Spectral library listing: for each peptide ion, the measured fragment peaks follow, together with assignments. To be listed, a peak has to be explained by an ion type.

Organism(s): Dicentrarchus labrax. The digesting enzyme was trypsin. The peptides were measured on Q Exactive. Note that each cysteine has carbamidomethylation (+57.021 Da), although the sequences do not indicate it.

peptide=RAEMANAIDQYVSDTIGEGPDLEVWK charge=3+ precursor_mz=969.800
244.0934 23 internal DQ
270.1090 10 internal GPD
286.1039 14 internal SDT-H2O
304.1146 14 internal SDT
333.1927 31 y2
372.6773 11 b7++
407.1572 11 internal DQY
429.2199 9 b8++
432.2616 20 y3
550.7623 9 b10++
559.2666 9 b5
561.3046 18 y4
632.2944 26 b11++
673.3098 21 b6
674.3878 19 y5
716.3530 9 a7
744.3470 44 b7
829.4365 13 a8
857.4317 55 b8
886.4690 26 y7
943.4906 67 y8
972.4584 54 b9
1072.5328 17 y9
1100.5172 67 b10
1129.5554 100 y10
1235.5872 12 a11
1242.6403 16 y11
1263.5817 37 b11
1334.6564 14 a12
1362.6504 35 b12
1545.7458 16 y14
1564.7080 9 b14
1647.7454 9 b15-H2O
Conf.: 0.99

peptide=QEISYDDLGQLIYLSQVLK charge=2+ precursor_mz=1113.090
201.1236 16 internal IS
223.1077 20 internal SY-CO
230.1135 39 a2
240.0980 43 b2-H2O
241.0820 25 b2-NH3
251.1027 16 internal SY
258.1086 98 b2
260.1969 22 y2
299.1717 16 internal LGQ
315.1661 22 internal SQV
353.1819 27 b3-H2O
354.1659 30 b3-NH3
359.2653 17 y3
366.1294 18 internal SYD
371.1926 48 b3
394.1243 15 internal YDD
440.2143 19 b4-H2O
441.1971 30 b4-NH3
481.1567 31 internal SYDD
487.3236 18 y4
574.3560 76 y5
687.4397 50 y6
833.3300 23 b7-H2O
850.5030 100 y7
963.5877 54 y8
1076.6714 38 y9
1261.7526 80 y11
1374.8361 31 y12
1489.8632 26 y13
1604.8914 36 y14
1767.9568 18 y15
1854.9852 34 y16
Conf.: 0.99

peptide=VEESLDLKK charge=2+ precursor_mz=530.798
84.0451 14 immonium E-H2O
84.0816 24 immonium K-NH3
86.0971 29 immonium L/I
102.0554 26 immonium E
129.1025 44 y1-H2O
130.0864 10 y1-NH3
147.1128 14 y1
201.1234 100 a2
229.1185 66 b2
242.1864 9 internal LK
259.0919 5 internal EE
275.2080 19 y2
316.1510 10 internal SLD
358.1608 6 b3
388.2911 10 y3
407.7363 5 y7-H2O++
427.1830 11 b4-H2O
445.1927 7 b4
472.2584 12 y8-H2O++
503.3181 11 y4
616.4012 8 y5
703.4350 24 y6
814.4693 6 y7-H2O
832.4777 31 y7
961.5180 14 y8
Conf.: 0.99